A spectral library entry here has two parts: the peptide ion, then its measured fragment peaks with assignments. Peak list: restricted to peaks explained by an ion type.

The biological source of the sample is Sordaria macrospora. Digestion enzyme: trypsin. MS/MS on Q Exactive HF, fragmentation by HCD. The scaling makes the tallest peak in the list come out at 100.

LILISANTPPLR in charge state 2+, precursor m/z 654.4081
199.181 100% [a2]; 227.176 95% [b2]; 340.258 41% [b3]; 482.309 31% [y4]; 583.356 8% [y5]
697.395 9% [y6]; 768.431 10% [y7]; 855.473 77% [y8]; 968.548 28% [y9]; 1081.635 24% [y10]
Conf.: very strong, 99%

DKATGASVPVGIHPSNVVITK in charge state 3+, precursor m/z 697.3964
147.113 48% [y1]; 185.165 52% [int VI-28]; 213.161 37% [int VI]; 216.100 11% [int GAS]; 226.118 70% [b2-18]
244.129 58% [b2]; 248.162 70% [y2]; 254.149 12% [int PVG]; 296.197 12% [int VPV]; 297.156 61% [b3-18]
299.135 18% [int PSN]; 315.168 43% [b3]; 361.245 13% [y3]; 398.204 49% [b4-18]; 416.214 11% [b4]
497.275 19% [int PSNVV]; 504.294 18% [int PVGIH]; 730.371 21% [b8]; 857.512 100% [y8]; 994.569 12% [y9]
1164.685 15% [y11]; 1360.813 77% [y13]
Conf.: very strong, 99%

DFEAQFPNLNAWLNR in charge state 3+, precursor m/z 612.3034
158.093 5% [y1-17]; 159.093 7% [immonium W]; 175.119 16% [y1]; 200.103 14% [int AQ]; 212.103 25% [int PN]
235.108 100% [a2]; 263.103 36% [b2]; 272.137 6% [y2-17]; 289.163 6% [y2]; 311.137 16% [int EAQ-18]
325.189 5% [int PNL]; 329.148 6% [int EAQ]; 392.147 20% [b3]; 402.247 25% [y3]; 463.186 5% [b4]
571.297 4% [y4-17]; 588.327 31% [y4]; 659.362 28% [y5]; 738.310 5% [b6]; 756.379 6% [y6-17]
773.411 38% [y6]; 886.486 11% [y7]; 1000.533 14% [y8]; 1080.557 4% [y9-17]; 1097.586 22% [y9]
Conf.: very strong, 99%

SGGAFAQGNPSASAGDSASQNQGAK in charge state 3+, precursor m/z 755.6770
159.077 21% [int SA]; 202.082 56% [b3]; 219.113 14% [int AF]; 243.109 11% [int QN]; 245.125 17% [a4]
273.119 39% [b4]; 275.173 28% [y3]; 300.132 15% [int QGN]; 331.125 15% [int SAGD]; 371.168 11% [int QNQ]
386.204 14% [y4-17]; 392.196 19% [a5]; 402.176 14% [b5-18]; 403.229 15% [y4]; 420.188 27% [b5]
473.214 22% [b6-18]; 491.226 20% [b6]; 500.249 11% [y5-17]; 517.275 40% [y5]; 619.282 16% [b7]
628.304 12% [y6-17]; 645.331 17% [y6]; 732.364 100% [y7]; 773.325 26% [b9-17]; 790.347 25% [b9]
803.403 43% [y8]; 890.436 46% [y9]; 1005.459 27% [y10]; 1044.461 11% [y11-18]; 1045.457 18% [b12]
1062.484 77% [y11]; 1133.513 26% [y12]; 1220.550 26% [y13]; 1291.575 11% [y14]
Conf.: very strong, 99%